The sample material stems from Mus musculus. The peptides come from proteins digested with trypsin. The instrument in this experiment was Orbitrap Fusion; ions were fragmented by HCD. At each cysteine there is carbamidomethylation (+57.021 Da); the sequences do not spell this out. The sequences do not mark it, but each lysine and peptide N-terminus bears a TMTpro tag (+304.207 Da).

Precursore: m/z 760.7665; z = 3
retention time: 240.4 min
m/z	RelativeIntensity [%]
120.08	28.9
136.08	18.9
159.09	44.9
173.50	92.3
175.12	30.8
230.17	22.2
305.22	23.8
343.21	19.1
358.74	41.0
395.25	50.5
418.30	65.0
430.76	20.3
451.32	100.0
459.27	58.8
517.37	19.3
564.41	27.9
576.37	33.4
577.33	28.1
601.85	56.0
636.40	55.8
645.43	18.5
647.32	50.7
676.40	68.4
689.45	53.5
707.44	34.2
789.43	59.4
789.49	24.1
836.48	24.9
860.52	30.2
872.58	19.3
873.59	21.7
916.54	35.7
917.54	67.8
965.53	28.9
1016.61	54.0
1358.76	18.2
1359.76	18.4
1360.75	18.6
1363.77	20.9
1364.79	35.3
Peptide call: GTNVIAGVWLEEAGQK, firm, 99%
Chemical formula: C90[13C]14H168N22[15N]4O30
Error: +0.3 ppm
Matched intensity: 38%
Bond coverage: 10 of 15
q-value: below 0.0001
Source protein: Plectin (Plec, Q9QXS1)
Residues: 3166-3181
Protein's organism: Mus musculus
Precursor neutral mass: 2279.278 Da
Stretches of unproven order: G1-N3, I5-A6, W9-L10, G14-Q15
Labelled peaks:
y_1 451.32
b_4 676.40
b_7 917.54
y_3 636.40
b_8 1016.61
imm(W) 159.09
y_4 707.44
b_6 860.52
y_6 965.53
b_3 577.33
y_5 836.48
tag ion 305.22
y_9 1363.77